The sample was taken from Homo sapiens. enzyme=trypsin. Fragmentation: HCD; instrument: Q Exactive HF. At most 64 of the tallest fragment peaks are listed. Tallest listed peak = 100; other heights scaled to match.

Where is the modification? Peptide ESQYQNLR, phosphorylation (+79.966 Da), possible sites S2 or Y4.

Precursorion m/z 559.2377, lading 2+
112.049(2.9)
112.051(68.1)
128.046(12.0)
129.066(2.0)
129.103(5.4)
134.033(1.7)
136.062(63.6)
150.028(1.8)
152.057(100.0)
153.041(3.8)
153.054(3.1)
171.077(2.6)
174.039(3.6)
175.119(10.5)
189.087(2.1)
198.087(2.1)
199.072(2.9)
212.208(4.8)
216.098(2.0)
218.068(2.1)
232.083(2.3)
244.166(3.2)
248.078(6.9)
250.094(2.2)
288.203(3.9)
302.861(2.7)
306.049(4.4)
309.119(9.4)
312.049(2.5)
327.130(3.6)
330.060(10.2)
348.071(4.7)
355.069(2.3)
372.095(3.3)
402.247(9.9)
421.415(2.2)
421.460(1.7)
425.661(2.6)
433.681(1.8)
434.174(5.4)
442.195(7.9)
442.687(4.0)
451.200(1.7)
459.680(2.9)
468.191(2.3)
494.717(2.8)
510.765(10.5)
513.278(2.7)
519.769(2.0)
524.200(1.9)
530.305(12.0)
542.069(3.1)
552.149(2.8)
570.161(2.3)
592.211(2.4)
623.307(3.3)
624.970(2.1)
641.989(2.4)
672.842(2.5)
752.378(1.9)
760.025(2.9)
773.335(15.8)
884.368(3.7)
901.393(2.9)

The site is Y4, and the peptide is written ESQY(ph)QNLR. Fits Y4, not S2: y6^2+ at 451.200, y5 at 773.335 and y6 at 901.393.

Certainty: firm
Assigned peaks: 175.119 [y1] | 189.087 [a2] | 199.072 [b2-18] | 288.203 [y2] | 327.130 [b3-18] | 402.247 [y3] | 442.687 [y6-17^2+] | 451.200 [y6^2+] | 494.717 [y7^2+] | 513.278 [y4-17] | 530.305 [y4] | 570.161 [b4-18] | 773.335 [y5] | 884.368 [y6-17] | 901.393 [y6]